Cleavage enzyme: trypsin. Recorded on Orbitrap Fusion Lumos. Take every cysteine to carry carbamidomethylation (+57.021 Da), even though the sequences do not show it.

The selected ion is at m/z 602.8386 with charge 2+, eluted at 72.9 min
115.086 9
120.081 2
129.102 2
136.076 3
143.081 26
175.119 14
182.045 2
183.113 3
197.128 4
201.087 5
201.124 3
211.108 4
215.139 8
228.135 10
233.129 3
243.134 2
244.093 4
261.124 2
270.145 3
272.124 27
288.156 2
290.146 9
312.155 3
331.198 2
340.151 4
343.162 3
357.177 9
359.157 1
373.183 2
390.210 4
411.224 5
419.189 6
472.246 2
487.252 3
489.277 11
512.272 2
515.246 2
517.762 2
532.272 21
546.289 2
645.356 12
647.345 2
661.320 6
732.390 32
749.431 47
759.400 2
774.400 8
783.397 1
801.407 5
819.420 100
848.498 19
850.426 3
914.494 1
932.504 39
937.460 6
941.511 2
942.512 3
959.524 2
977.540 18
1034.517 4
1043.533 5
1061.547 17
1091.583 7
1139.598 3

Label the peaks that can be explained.
749.431 = y7, 848.498 = y8, 977.540 = y9, 175.119 = y1, 489.277 = y5, 228.135 = b2, 357.177 = b3, 1091.583 = y10, 390.210 = y4, 211.108 = b2-17, 340.151 = b3-17, 343.162 = internal NEV, 941.511 = b9-18, 472.246 = y5-17, 546.289 = y10^2+, 373.183 = y4-17, 959.524 = b9, 120.081 = immonium F

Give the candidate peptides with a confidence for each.
LNEVFIVSGAR (99%)
Further peaks fit a co-eluting peptide: AAEISSILEDR, 2+, precursor 602.31. Ions: 143.081 = b2, 272.124 = b3, 290.146 = y2, 419.189 = y3, 532.272 = y4, 645.356 = y5, 732.390 = y6, 819.420 = y7, 932.504 = y8, 1061.547 = y9